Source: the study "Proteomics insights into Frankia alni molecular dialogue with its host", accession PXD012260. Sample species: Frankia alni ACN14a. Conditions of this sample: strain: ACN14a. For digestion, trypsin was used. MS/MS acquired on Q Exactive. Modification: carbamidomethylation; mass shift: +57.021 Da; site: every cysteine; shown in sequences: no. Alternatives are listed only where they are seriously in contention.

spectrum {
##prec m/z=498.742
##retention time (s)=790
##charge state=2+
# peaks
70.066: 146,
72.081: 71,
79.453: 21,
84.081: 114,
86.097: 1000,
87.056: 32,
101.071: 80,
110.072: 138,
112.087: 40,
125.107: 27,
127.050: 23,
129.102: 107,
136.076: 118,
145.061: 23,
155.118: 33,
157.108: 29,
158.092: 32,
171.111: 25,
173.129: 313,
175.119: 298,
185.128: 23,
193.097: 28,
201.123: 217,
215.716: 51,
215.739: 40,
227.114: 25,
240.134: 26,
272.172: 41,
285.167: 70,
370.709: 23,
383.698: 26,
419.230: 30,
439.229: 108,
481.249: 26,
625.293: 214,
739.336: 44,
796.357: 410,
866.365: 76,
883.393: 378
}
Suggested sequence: LSGNGETYR (0.99)
Mods: none
Chemical formula: C41H65N13O16
Calculated mass: 995.4672 Da
Matched intensity: 75%
Backbone bonds with an ion: 6 of 8
Protein match: Lipoprotein (FRAAL6195, Q0RCK6)
Position in protein: 391-399
Organism: Frankia alni
Observed mass: 995.469 Da
Order taken from the database: G5-E6, T7-Y8
What each peak is: 175.119 is y1, 439.229 is y3, 625.293 is y5, 739.336 is y6, 796.357 is y7, 883.393 is y8, 201.123 is b2, 157.108 is y1-H2O, 158.092 is y1-NH3, 866.365 is y8-NH3, 240.134 is b3-H2O, 173.129 is a2, 127.050 is int(SG-H2O), 145.061 is int(SG), 86.097 is L/I immonium, 87.056 is N immonium, 112.087 is R-NH3 immonium, 136.076 is Y immonium